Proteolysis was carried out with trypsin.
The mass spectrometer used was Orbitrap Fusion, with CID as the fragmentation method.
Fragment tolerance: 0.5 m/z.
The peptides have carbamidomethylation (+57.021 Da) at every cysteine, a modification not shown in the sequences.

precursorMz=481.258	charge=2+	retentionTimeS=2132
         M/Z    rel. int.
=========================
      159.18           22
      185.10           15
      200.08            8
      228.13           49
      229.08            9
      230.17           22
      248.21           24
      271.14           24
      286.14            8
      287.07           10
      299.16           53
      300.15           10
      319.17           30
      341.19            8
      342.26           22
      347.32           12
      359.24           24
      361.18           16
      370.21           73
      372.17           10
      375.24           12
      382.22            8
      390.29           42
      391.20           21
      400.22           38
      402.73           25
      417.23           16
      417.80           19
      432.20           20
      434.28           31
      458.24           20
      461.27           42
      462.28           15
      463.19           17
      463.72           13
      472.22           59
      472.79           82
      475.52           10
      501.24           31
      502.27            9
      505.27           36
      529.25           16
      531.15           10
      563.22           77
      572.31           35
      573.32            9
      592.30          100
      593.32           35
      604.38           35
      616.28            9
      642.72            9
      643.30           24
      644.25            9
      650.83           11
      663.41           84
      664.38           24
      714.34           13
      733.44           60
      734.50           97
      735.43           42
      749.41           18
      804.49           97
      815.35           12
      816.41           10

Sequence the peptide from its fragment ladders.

The precursor appears at m/z 481.258 with charge 2+; its neutral mass is 960.501 Da.

The y series is read from the C-terminus and starts from water plus a proton (19.018):
y2 248.21: +229.19 = tentatively D + N, or K/Q + T, order unknown
y3 319.17: +70.96 = A
y4 390.29: +71.12 = A
y5 461.27: +70.98 = A
y6 592.30: +131.03 = M
y7 663.41: +71.11 = A
y8 734.50: +71.09 = A
The last y ion falls 227.01 short of MH+, which corresponds to tentatively A + R, or K/Q + V, or L/I + N, order unknown

The b ladder begins at 1.007 (a proton) and is read from the N-terminus:
b ion 228.13: +227.12 = tentatively A + R, or K/Q + V, or L/I + N, order unknown
b ion 299.16: +71.03 = A
b ion 370.21: +71.05 = A
b ion 501.24: +131.03 = M
b ion 572.31: +71.07 = A
b ion 643.30: +70.99 = A
b ion 714.34: +71.04 = A
b ion 815.35: +101.01 = T
Last b -> MH+ - H2O (whole peptide): 128.15 = K/Q

Together the steps give [gap 227.12]AAMAAAT(K/Q), with each open stretch written as its mass.

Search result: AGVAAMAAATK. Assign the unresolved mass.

The gap of 227.12 is AGV, calculated 227.127.
Calculated mass 960.506 Da; observed 960.501 Da.

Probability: 0.99
Annotated peaks: 592.30 (y6), 734.50 (y8), 663.41 (y7), 370.21 (b5), 472.22 (precursor-H2O 2+), 299.16 (b4), 228.13 (b3), 461.27 (y5), 390.29 (y4), 735.43 (y8 isotope), 572.31 (b7), 593.32 (y6 isotope), 501.24 (b6), 319.17 (y3), 664.38 (y7 isotope), 248.21 (y2), 643.30 (b8), 271.14 (a4), 342.26 (a5), 230.17 (y2-H2O), 417.23 (y9 2+), 462.28 (y5 isotope), 714.34 (b9), 815.35 (b10), 573.32 (b7 isotope), 502.27 (b6 isotope), 644.25 (b8 isotope), 200.08 (a3)